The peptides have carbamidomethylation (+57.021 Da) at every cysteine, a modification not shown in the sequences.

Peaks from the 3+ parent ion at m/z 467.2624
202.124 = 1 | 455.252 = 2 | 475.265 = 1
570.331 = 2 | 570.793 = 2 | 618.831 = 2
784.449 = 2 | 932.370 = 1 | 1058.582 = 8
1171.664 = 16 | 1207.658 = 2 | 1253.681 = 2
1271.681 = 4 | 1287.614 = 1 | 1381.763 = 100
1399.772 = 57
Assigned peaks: y4 at 570.33, y7 at 1058.58, y8 at 1171.66, b8(2+) at 570.79, b9 at 1253.68, b9-NH3(2+) at 618.83, prec at 1399.77
Possible identities:
1. EVIHK(+86.04)HFYLK (high)
PTMs: hydroxyisobutyrylation on K5; Formula: C68H102N16O16; Intensity explained: 44%; Backbone bonds with an ion: 5 of 9; Protein: Dual E2 ubiquitin-conjugating enzyme/E3 ubiquitin-protein ligase BIRC6 (Birc6, O88738); Species: Mus musculus; Neutral mass: 1398.765 Da

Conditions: Biological source: Mus musculus. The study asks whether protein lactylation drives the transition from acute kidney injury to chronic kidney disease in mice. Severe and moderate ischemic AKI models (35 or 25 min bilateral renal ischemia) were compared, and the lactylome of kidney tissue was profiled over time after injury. Conditions of this sample: material: kidney. The digesting enzyme was trypsin. The data come from timsTOF Pro. Multiply charged fragments may be listed at their singly charged m/z, since the data were charge-deconvoluted.